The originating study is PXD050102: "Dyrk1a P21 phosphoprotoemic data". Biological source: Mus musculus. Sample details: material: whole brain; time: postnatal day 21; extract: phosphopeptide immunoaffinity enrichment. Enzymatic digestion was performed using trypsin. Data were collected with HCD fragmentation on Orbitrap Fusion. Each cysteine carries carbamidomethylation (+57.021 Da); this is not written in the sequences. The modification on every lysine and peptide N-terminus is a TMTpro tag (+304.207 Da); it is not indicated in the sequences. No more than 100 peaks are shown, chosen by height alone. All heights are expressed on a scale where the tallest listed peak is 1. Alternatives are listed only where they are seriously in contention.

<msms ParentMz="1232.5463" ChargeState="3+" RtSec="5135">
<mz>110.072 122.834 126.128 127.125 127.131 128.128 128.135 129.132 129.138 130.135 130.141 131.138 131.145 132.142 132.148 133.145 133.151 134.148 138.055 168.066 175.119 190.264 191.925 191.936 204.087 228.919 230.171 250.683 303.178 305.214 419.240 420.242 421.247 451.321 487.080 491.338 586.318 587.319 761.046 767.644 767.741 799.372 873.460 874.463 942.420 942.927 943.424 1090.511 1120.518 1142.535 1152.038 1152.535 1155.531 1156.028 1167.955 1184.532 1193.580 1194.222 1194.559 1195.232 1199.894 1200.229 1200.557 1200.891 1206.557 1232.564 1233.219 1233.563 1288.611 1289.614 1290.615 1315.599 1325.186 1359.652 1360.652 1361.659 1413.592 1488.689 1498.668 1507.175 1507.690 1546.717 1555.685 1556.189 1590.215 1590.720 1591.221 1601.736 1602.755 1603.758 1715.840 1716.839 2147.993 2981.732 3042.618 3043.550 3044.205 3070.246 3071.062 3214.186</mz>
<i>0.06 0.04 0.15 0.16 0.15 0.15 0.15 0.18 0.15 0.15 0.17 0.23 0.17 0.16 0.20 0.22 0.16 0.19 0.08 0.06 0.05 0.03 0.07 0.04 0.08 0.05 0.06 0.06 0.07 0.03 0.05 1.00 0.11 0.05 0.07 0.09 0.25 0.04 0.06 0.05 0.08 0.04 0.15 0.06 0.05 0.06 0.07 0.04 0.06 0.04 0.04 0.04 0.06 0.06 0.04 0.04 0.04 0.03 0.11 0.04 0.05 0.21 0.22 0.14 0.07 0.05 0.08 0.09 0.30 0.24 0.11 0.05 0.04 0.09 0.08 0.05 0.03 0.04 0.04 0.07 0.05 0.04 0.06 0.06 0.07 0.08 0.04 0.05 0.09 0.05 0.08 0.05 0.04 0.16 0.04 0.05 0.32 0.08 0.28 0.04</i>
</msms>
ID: DPS[+79.9663]PASQGSSDHGSATDLGGQAPTGCPSSWLGAR
Assignment confidence: 0.85
Other contenders: another sequence or form [0.15]
Calculated mass: 3694.6280 Da
Mass error: -3.0 ppm
Explained intensity: 58%
Bonds covered: 8 of 33
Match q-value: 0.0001
Organism: Mus musculus
Order taken from the database: P2-D11, H12-Q21, P23-T24, G25-C26, P27-L31, G32-A33
Fragment assignments: 175.119 y1; 303.178 y3; 873.460 y8; 1090.511 y10; 1288.611 y12; 1359.652 y13; 420.242 b1; 1413.592 b11; 586.318 b3-H3PO4; 942.420 b17-H3PO4++; 1155.531 b22-H3PO4++; 1498.668 b29-H3PO4++; 1199.894 precursor-H3PO4+++; 110.072 imm. H; 305.214 cleaved tag; 126.128 reporter; 127.125 reporter; 127.131 reporter; 128.128 reporter; 128.135 reporter; 129.132 reporter; 129.138 reporter; 130.135 reporter; 130.141 reporter; 131.138 reporter; 131.145 reporter; 132.142 reporter; 132.148 reporter; 133.145 reporter; 133.151 reporter; 134.148 reporter; 421.247 b1 M+1; 587.319 b3-H3PO4 M+1; 874.463 y8 M+1; 942.927 b17-H3PO4++ M+1; 943.424 b17-H3PO4++ M+2; 1156.028 b22-H3PO4++ M+1; 1289.614 y12 M+1; 1290.615 y12 M+2; 1360.652 y13 M+1; 1361.659 y13 M+2